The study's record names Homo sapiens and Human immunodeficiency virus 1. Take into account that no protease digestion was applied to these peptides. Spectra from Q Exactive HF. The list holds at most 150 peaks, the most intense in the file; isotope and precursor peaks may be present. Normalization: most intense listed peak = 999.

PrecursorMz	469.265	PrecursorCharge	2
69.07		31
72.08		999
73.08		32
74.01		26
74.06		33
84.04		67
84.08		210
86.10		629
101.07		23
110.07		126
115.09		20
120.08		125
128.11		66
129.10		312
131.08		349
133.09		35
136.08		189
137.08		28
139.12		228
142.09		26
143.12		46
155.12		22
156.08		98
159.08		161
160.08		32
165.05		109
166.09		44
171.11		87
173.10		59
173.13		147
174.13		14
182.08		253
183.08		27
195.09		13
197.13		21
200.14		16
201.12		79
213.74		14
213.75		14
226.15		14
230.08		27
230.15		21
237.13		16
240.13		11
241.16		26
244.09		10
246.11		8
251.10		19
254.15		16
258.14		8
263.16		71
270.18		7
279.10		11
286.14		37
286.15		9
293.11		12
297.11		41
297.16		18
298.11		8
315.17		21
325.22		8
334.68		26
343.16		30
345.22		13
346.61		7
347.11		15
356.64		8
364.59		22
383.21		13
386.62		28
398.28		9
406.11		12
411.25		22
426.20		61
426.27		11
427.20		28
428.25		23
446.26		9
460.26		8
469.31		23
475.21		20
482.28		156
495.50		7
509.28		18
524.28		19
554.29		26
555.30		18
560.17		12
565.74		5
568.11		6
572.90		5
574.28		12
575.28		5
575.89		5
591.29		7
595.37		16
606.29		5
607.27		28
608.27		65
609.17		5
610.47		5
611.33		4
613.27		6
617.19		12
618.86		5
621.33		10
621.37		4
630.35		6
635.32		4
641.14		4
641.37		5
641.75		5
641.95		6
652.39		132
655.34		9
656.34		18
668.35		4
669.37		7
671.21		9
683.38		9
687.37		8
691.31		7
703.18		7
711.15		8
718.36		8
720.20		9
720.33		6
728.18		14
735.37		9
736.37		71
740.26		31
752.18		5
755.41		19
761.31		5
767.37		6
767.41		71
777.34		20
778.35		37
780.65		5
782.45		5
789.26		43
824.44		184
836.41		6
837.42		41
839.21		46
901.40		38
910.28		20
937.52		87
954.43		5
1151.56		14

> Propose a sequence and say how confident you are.
IGDGIARVH (almost certain)

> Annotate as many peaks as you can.
imm. V 72.08
imm. L/I 86.10
y(8) 824.44
y(4) 482.28
y(6) 652.39
imm. H 110.07
y(1) 156.08
prec 937.52
b(2) 171.11
y(7) 767.41
a(2) 143.12
b(3) 286.14
imm. V iso1 73.08
b(4) 343.16
int. GDG 230.08
y(3) 411.25
a(4) 315.17
y(5) 595.37
y(2)-H2O 237.13
b(7) 683.38
prec-H2O^2 460.26
a(3) 258.14
b(8) 782.45

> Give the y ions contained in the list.
y1, y3, y4, y5, y6, y7 and y8.

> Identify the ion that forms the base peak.
Ion imm. V is the peak at m/z 72.08: the immonium ion of valine.